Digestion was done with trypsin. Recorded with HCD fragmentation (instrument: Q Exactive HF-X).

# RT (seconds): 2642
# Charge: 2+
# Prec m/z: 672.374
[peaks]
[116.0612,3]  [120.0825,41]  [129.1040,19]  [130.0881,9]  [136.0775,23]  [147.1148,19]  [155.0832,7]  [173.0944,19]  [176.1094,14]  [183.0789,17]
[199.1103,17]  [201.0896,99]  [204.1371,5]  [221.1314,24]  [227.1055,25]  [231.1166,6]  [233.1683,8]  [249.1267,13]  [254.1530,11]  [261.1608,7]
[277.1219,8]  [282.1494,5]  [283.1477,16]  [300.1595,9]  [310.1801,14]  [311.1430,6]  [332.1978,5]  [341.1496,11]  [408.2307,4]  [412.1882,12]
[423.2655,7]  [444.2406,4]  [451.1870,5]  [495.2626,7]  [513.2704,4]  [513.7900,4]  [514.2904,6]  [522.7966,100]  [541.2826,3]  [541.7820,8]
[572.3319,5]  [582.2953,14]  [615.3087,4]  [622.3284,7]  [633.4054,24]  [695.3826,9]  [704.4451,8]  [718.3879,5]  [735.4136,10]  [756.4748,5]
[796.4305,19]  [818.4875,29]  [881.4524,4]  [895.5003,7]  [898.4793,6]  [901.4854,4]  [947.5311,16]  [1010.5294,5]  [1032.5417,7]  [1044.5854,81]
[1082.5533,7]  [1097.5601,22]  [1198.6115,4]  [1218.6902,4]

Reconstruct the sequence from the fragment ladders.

The uncharged mass of the precursor at m/z 672.374 (2+) is 1342.733 Da.

Starting from water plus a proton (19.018), the y series reads from the C-terminus:
y1 147.1148: +128.0970 = K
y2 310.1801: +163.0653 = Y
y3 423.2655: +113.0854 = L/I
y5 633.4054: +210.1399 = perhaps L/I + P (order unknown)
y6 704.4451: +71.0397 = A
y7 818.4875: +114.0424 = N
y8 947.5311: +129.0436 = E
y9 1044.5854: +97.0543 = P
Remaining mass between the last y ion and MH+: 299.16 = perhaps L/I + W (order unknown)

b fragments, read from the N-terminus, starting with one proton (1.007):
b2 201.0896: +200.0823 = perhaps A + E (order unknown)
b3 300.1595: +99.0699 = V

Reading, N- to C-terminus: {200.0823}VPENA{210.1399}LYK (unresolved stretches are given as masses). Leu and Ile weigh the same, so both are written L.

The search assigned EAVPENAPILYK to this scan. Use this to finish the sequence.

- EA: calculated 200.080, observed 200.0823
- PI: calculated 210.137, observed 210.1399
Calculated mass 1342.713 Da; observed 1342.733 Da.

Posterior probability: 0.99
Fragment ions:
ion	m/z
y1-H2O	129.10
y1-NH3	130.09
imm. Y	136.08
y1	147.11
a2	173.09
b2-H2O	183.08
internal PE-CO	199.11
b2	201.09
internal PE	227.11
b3-H2O	282.15
b3	300.16
y2	310.18
internal PEN	341.15
internal PENA	412.19
y3	423.27
y9-H2O^2+	513.79
y9^2+	522.80
y10^2+	572.33
internal PENAPI	622.33
y5	633.41
y6	704.45
y7	818.49
y8	947.53
y9	1044.59
Probably co-isolated: FTSDVTLSYQGK [z=2] - y2 204.14, b2 249.13, y3 332.20, b4 451.19, y4 495.26, y5 582.30, y6 695.38, y7 796.43, y8 895.50, y9 1010.53, y10 1097.56, y11 1198.61